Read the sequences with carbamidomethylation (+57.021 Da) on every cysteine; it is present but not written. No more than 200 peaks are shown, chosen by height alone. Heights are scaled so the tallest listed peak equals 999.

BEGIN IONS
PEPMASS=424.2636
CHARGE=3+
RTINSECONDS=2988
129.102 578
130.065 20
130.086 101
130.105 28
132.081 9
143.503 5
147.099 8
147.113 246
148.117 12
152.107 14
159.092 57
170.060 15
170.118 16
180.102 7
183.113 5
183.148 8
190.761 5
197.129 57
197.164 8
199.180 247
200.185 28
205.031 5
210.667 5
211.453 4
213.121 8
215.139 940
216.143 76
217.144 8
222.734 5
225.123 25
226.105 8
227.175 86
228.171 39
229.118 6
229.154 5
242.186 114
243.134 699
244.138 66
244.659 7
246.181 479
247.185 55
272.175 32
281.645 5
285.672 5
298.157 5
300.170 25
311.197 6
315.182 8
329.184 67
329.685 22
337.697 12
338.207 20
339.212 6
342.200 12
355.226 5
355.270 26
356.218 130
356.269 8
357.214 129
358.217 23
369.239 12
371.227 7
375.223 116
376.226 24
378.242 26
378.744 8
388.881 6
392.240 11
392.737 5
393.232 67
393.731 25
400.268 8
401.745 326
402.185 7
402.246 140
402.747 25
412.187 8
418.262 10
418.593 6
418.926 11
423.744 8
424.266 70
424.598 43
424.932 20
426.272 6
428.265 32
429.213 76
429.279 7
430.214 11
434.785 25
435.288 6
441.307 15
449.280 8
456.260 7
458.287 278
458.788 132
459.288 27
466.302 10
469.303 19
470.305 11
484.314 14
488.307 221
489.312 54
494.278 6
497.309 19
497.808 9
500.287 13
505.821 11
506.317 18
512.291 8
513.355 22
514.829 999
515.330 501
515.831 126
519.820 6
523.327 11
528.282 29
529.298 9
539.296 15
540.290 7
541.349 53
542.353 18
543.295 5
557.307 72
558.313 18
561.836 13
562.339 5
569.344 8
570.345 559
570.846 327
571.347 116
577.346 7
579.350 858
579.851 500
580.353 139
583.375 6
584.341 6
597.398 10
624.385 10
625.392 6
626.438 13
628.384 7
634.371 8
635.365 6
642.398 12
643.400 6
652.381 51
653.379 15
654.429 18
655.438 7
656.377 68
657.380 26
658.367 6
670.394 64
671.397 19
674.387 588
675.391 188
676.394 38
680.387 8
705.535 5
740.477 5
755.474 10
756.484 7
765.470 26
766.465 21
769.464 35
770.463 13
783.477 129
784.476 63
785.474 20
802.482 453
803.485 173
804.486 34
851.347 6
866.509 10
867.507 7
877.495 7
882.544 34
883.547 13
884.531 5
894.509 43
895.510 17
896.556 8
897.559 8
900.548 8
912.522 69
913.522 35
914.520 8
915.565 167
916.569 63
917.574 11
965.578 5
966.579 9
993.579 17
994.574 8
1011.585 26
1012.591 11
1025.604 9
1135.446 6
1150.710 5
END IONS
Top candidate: LELLKWIEVK [firm, 99%]
Calculated mass: 1269.7697 Da; Error: -0.5 ppm; Matched intensity: 91%; Cleavages seen: 9 of 9; Precursor neutral mass: 1269.769 Da; Order taken from the database: none
Peak annotations: 129.102 = y1-H2O; 130.086 = y1-NH3; 130.105 = y1-H2O 13C; 147.113 = y1; 148.117 = y1 13C; 159.092 = imm W; 199.180 = int(LL-CO); 200.185 = int(LL-CO) 13C; 215.139 = a2; 216.143 = a2 13C; 217.144 = a2 13C2; 225.123 = b2-H2O; 227.175 = int(LL); 228.171 = y2-H2O; 229.118 = int(EV); 229.154 = y2-NH3; 242.186 = int(LK); 243.134 = b2; 244.138 = b2 13C; 244.659 = y4++; 246.181 = y2; 247.185 = y2 13C; 272.175 = int(WI-CO); 300.170 = int(WI); 315.182 = int(KW); 329.184 = y5-NH3++; 329.685 = y5-NH3++ 13C; 337.697 = y5++; 338.207 = b3-H2O; 339.212 = b3-H2O 13C; 342.200 = int(IEV); 355.270 = int(LLK); 356.218 = b3; 357.214 = y3-H2O; 358.217 = y3-H2O 13C; 375.223 = y3; 376.226 = y3 13C; 392.240 = b6++; 392.737 = y6-H2O++; 393.232 = y6-NH3++; 393.731 = y6-NH3++ 13C; 401.745 = y6++; 402.246 = y6++ 13C; 402.747 = y6++ 13C2; 418.262 = prec-H2O+++; 418.593 = prec-H2O+++ 13C; 424.266 = prec+++; 424.598 = prec+++ 13C; 424.932 = prec+++ 13C2; 428.265 = int(LKW); 429.213 = int(WIE); 430.214 = int(WIE) 13C; 441.307 = a4; 449.280 = y7-H2O++; 458.287 = y7++; 458.788 = y7++ 13C; 459.288 = y7++ 13C2; 469.303 = b4; 470.305 = b4 13C; 484.314 = int(ELLK); 488.307 = y4; 489.312 = y4 13C; 505.821 = y8-H2O++; 506.317 = y8-NH3++; 514.829 = y8++; 515.330 = y8++ 13C; 515.831 = y8++ 13C2; 528.282 = int(WIEV); 541.349 = int(LLKW); 542.353 = int(LLKW) 13C; 557.307 = int(KWIE); 558.313 = int(KWIE) 13C; 570.345 = y9-H2O++; 570.846 = y9-H2O++ 13C; 571.347 = y9-H2O++ 13C2; 579.350 = y9++; 579.851 = y9++ 13C; 580.353 = y9++ 13C2; 597.398 = b5; 656.377 = y5-H2O; 657.380 = y5-H2O 13C; 674.387 = y5; 675.391 = y5 13C; 676.394 = y5 13C2; 765.470 = b6-H2O; 783.477 = b6; 784.476 = b6 13C; 785.474 = b6 13C2; 802.482 = y6; 803.485 = y6 13C; 804.486 = y6 13C2; 896.556 = b7; 897.559 = b7 13C; 915.565 = y7; 916.569 = y7 13C; 917.574 = y7 13C2; 1025.604 = b8

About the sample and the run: Fragmentation = HCD. The peptides are synthetic standards.